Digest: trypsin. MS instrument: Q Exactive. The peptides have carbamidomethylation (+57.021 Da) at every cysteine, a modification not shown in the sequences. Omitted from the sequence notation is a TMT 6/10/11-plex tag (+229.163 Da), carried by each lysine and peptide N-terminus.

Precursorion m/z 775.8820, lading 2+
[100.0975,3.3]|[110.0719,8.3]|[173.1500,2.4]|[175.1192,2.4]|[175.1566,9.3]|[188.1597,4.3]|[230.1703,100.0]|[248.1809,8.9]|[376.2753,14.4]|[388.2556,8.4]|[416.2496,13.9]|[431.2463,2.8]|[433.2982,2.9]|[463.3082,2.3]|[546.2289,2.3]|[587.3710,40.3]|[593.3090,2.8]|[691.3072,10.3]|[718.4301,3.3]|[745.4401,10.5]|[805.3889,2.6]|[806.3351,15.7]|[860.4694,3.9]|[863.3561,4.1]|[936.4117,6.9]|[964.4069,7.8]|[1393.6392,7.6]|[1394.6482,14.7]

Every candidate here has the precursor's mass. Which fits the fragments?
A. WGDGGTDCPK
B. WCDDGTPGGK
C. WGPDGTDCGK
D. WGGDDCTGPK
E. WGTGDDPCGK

Pick B, WCDDGTPGGK.

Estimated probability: 99%
Fragment ions: 230.1703 -> whole tag; 376.2753 -> y1; 388.2556 -> a1; 416.2496 -> b1; 433.2982 -> y2; 587.3710 -> y4; 691.3072 -> b3; 745.4401 -> y6; 806.3351 -> b4; 860.4694 -> y7; 863.3561 -> b5; 936.4117 -> a6; 964.4069 -> b6